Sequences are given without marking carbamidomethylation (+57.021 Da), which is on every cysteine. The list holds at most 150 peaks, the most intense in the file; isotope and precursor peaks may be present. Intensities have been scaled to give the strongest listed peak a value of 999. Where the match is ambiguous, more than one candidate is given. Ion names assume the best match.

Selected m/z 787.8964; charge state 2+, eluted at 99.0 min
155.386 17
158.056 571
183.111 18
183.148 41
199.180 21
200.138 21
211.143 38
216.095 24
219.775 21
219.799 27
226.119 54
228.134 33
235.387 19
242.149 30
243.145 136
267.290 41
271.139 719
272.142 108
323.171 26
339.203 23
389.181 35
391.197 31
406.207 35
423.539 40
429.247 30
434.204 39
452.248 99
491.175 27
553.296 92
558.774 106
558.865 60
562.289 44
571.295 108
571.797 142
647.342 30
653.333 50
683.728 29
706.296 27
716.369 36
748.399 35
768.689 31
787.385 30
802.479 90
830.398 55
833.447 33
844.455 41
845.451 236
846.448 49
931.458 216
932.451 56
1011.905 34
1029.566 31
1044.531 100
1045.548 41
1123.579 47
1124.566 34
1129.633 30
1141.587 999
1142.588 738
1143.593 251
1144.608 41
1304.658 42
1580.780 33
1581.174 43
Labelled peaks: 158.056 b1+, 183.148 int. PL-CO, 211.143 int. PL, 216.095 int. TN, 243.145 a2+, 271.139 b2+, 272.142 b2+ iso1, 406.207 a3+, 434.204 b3+, 452.248 y4+, 553.296 y5+, 562.289 y10-H2O++, 571.295 y10++, 571.797 y10++ iso1, 716.369 y6+, 830.398 y7+, 931.458 y8+, 1044.531 y9+, 1123.579 y10-H2O+, 1124.566 y10-NH3+, 1141.587 y10+, 1142.588 y10+ iso1, 1143.593 y10+ iso2, 1304.658 y11+
Top hit: (carb)-NLYPLTNYTFGTK
Assignment confidence: near certain
Mass error: +0.4 ppm
Backbone bonds with an ion: 9 of 12
From protein: Cleavage and polyadenylation specificity factor subunit 5 (NUDT21, O43809)
Protein's organism: Homo sapiens
Residues the ladder does not order: F10-K13

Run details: The analysed material came from Homo sapiens. Recorded for this sample: strain: NB4; material: cells; medium: RPMI-1640; method: label-free nanoLC-MS/MS, Q Exactive, Top10 HCD. Peptides were fragmented with HCD.